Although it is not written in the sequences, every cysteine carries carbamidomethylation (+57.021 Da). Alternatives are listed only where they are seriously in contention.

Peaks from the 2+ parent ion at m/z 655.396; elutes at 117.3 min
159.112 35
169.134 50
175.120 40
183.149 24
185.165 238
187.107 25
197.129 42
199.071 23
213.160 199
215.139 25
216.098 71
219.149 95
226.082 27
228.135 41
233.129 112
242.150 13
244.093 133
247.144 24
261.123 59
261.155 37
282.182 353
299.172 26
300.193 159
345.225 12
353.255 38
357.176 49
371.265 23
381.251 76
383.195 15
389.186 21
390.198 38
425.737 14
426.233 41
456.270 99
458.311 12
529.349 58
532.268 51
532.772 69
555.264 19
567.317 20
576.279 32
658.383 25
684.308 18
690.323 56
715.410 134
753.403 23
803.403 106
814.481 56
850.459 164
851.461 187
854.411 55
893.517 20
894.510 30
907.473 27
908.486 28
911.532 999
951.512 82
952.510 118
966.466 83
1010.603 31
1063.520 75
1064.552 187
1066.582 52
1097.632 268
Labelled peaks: y9 = 911.532, b3-H2O = 282.182, y11 = 1097.632, a2 = 185.165, b2 = 213.160, b3 = 300.193, y7 = 715.410, y9^2 = 456.270, b4-H2O = 381.251, y5 = 529.349, y8 = 814.481, internal VP-CO = 169.134, internal VGEA = 357.176, internal VP = 197.129, y1 = 175.120, internal VS-CO = 159.112, y10 = 1010.603, y9-NH3 = 894.510, internal VS = 187.107, y6 = 658.383, internal PVGEAL = 567.317, y9-H2O = 893.517, internal PVGE = 383.195, y3 = 345.225, y4 = 458.311
Candidate peptides:
#1 IVSVPVGEALLGR	99%
Modified residues: none
Formula: C59H104N16O17
Calculated mass: 1308.7765 Da
Matched intensity: 57%
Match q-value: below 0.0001
Species: Bdellovibrio bacteriovorus
Precursor neutral mass: 1308.777 Da
Apparently also in the isolation window: LNAVM(ox)IQIPIGLEDQHR, charge 3, m/z 655.02; its peaks: b2 = 228.135, b3 = 299.172, y4 = 555.264, y5 = 684.308, y7 = 854.411, y9 = 1064.552

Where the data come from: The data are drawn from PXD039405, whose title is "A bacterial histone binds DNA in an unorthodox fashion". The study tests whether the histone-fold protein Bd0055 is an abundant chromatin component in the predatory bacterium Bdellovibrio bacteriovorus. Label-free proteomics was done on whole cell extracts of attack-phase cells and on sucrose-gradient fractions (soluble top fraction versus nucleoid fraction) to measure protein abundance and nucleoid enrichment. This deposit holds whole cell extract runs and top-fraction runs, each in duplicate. Digestion was done with trypsin. Fragmentation was done with HCD.